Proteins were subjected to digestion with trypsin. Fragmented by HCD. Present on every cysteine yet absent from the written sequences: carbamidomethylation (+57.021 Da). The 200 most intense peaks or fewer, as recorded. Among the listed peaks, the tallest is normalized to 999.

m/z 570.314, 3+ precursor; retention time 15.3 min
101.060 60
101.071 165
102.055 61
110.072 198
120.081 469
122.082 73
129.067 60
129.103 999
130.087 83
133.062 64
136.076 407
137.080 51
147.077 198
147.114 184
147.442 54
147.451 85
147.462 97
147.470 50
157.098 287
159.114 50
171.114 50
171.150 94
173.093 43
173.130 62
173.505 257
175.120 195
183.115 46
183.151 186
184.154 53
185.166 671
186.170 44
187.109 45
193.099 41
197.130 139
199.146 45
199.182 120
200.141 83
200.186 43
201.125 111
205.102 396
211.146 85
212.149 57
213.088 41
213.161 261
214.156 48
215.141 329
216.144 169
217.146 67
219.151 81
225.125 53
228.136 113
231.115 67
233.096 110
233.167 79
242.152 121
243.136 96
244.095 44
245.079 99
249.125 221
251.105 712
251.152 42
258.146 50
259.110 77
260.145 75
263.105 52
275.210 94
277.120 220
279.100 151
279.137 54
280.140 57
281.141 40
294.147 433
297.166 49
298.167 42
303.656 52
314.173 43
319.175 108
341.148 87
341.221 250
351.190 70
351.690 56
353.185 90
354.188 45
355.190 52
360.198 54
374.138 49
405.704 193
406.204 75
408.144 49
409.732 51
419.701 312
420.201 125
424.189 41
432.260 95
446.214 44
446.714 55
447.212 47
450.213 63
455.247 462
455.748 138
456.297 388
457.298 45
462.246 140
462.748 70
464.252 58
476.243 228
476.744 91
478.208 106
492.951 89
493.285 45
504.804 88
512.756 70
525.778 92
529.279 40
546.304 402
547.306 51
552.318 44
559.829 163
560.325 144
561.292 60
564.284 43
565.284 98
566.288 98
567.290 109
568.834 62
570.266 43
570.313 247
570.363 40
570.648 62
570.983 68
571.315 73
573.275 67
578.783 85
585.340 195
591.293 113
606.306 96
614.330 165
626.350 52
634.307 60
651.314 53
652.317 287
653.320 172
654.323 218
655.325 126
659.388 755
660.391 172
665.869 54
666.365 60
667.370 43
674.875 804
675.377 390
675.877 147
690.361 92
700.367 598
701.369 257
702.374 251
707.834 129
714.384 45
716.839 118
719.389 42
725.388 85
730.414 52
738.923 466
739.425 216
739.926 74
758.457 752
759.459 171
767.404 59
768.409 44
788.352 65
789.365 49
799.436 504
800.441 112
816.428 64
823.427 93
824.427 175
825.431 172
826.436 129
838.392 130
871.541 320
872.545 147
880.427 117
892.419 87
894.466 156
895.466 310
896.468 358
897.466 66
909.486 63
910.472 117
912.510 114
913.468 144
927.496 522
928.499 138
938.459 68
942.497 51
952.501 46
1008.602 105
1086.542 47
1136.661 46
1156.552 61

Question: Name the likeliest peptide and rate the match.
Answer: TMKPDQHLVINISGR
Estimated confidence: firm, 99%

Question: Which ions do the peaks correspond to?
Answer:
101.071 imm(Q)
110.072 imm(H)
175.120 y1
205.102 a2
233.096 b2
258.146 int. ISG
319.175 y3
341.148 int. PDQ
341.221 int. INI
419.701 b7++
420.201 b7++ isotope
432.260 y4
476.243 b8++
476.744 b8++ isotope
478.208 int. PDQH
492.951 y13+++
493.285 y13+++ isotope
504.804 y9++
525.778 b9++
529.279 y5-NH3
546.304 y5
547.306 y5 isotope
559.829 y10-H2O++
560.325 y10-H2O++ isotope
570.313 p+++
570.648 p+++ isotope
570.983 p+++ 2nd isotope
571.315 p+++ 3rd isotope
573.275 b5
591.293 int. PDQHL
626.350 y11++
659.388 y6
660.391 y6 isotope
665.869 y12-H2O++
666.365 y12-NH3++
674.875 y12++
675.377 y12++ isotope
675.877 y12++ 2nd isotope
690.361 int. PDQHLV
730.414 y13-NH3++
738.923 y13++
739.425 y13++ isotope
739.926 y13++ 2nd isotope
758.457 y7
759.459 y7 isotope
838.392 b7
871.541 y8
872.545 y8 isotope
1008.602 y9
1136.661 y10